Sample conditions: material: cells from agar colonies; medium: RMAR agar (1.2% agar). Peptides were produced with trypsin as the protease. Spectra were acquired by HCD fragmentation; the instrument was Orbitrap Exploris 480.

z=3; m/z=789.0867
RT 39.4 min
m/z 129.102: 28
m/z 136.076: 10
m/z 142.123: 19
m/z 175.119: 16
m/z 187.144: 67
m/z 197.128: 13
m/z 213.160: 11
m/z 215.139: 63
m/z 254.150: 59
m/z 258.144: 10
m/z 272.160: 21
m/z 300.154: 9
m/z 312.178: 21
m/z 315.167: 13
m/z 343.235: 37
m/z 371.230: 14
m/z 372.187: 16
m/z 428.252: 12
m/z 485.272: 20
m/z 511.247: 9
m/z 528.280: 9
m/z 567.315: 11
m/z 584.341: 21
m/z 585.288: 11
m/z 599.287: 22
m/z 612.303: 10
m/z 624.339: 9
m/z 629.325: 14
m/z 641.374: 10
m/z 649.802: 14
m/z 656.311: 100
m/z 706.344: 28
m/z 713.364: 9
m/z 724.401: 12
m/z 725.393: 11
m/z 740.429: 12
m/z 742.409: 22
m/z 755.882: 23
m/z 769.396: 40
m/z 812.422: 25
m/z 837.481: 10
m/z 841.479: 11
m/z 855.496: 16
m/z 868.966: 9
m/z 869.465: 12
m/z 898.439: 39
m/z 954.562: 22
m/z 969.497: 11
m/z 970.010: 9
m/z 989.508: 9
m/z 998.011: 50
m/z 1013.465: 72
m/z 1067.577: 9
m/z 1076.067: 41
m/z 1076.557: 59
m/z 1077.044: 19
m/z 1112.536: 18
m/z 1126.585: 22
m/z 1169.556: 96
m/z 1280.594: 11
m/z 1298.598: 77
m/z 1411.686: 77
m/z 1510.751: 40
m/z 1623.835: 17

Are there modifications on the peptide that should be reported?
No, none to report.

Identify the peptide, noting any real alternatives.
ITGVGSNLLVIEGVDELGGTEHR (99%)

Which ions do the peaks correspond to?
656.311 y6 | 1169.556 y11 | 1411.686 y13 | 1298.598 y12 | 1013.465 y9 | 187.144 a2 | 215.139 b2 | 254.150 b3-H2O | 998.011 y19(2+) | 769.396 y7 | 1510.751 y14 | 898.439 y8 | 343.235 a4 | 706.344 y13(2+) | 812.422 y15(2+) | 755.882 y14(2+) | 742.409 b8 | 954.562 b10 | 1126.585 y22(2+) | 599.287 y5 | 312.178 y2 | 272.160 b3 | 1112.536 y10 | 1623.835 y15 | 372.187 internal GSNL | 175.119 y1 | 855.496 b9 | 649.802 y12(2+) | 629.325 b7 | 371.230 b4 | 197.128 b2-H2O | 315.167 internal SNL | 428.252 b5 | 724.401 b8-H2O | 869.465 y16(2+) iso1 | 1280.594 y12-H2O | 969.497 y18(2+) | 213.160 internal LV | 258.144 internal TGV | 612.303 b7-NH3 | 837.481 b9-H2O | 300.154 internal IEG | 868.966 y16(2+)

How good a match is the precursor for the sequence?
The m/z calculates to 789.0834, so the error is +4.1 ppm.

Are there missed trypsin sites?
Count: 0.

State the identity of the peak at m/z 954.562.
m/z 954.562 is identified as b10, representing the first 10 residues (ITGVGSNLLV), charge 1+.

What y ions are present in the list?
y1, y2, y5, y6, y7, y8, y9, y10, y11, y12, y13, y14, y15, y16, y18, y19 and y22.